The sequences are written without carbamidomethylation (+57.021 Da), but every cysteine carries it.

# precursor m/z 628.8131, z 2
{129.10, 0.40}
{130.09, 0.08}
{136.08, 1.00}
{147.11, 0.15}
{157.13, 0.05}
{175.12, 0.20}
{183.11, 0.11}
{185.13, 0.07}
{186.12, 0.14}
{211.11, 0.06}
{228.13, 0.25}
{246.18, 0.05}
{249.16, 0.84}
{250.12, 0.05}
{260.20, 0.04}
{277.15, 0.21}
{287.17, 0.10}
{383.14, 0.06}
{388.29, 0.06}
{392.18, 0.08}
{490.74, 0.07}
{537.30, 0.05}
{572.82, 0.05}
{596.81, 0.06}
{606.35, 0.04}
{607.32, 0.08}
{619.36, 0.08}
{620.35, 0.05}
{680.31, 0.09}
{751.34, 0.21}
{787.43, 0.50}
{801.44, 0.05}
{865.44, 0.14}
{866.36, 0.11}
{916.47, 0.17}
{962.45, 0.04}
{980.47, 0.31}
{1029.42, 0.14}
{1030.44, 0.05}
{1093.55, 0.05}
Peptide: YLDGSAM[+15.9949]DKLK
Certainty: confident
Modifications: oxidation on M7 | Molecular formula: C54H89N13O19S | Backbone bonds with an ion: 6 of 10 | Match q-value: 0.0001 | Precursor neutral mass: 1255.612 Da | Residues whose order the peaks leave open: G4-D8
Matched peaks:
{129.10, 0.40} [y1-H2O]
{130.09, 0.08} [y1-NH3]
{136.08, 1.00} [Y immonium]
{147.11, 0.15} [y1]
{157.13, 0.05} [unassigned]
{175.12, 0.20} [unassigned]
{183.11, 0.11} [unassigned]
{185.13, 0.07} [unassigned]
{186.12, 0.14} [unassigned]
{211.11, 0.06} [unassigned]
{228.13, 0.25} [unassigned]
{246.18, 0.05} [unassigned]
{249.16, 0.84} [a2]
{250.12, 0.05} [unassigned]
{260.20, 0.04} [y2]
{277.15, 0.21} [b2]
{287.17, 0.10} [unassigned]
{383.14, 0.06} [unassigned]
{388.29, 0.06} [y3]
{392.18, 0.08} [b3]
{490.74, 0.07} [y9²⁺]
{537.30, 0.05} [unassigned]
{572.82, 0.05} [unassigned]
{596.81, 0.06} [p-CH4SO²⁺]
{606.35, 0.04} [unassigned]
{607.32, 0.08} [unassigned]
{619.36, 0.08} [unassigned]
{620.35, 0.05} [unassigned]
{680.31, 0.09} [unassigned]
{751.34, 0.21} [unassigned]
{787.43, 0.50} [unassigned]
{801.44, 0.05} [y8-CH4SO]
{865.44, 0.14} [y8]
{866.36, 0.11} [unassigned]
{916.47, 0.17} [y9-CH4SO]
{962.45, 0.04} [y9-H2O]
{980.47, 0.31} [y9]
{1029.42, 0.14} [unassigned]
{1030.44, 0.05} [unassigned]
{1093.55, 0.05} [y10]

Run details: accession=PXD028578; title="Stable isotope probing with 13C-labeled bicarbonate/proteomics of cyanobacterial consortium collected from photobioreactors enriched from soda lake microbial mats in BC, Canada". The sample: organism: cyanobacterial consortium (Candidatus Phormidium alkaliphilum with heterotrophic bacteria); material: cell pellet; treatment: 13C-bicarbonate (2% 13C); setting: stirred photobioreactor, 16:8 h light:dark. Digestion protease: trypsin. Fragment spectra were generated by HCD and measured on Q Exactive.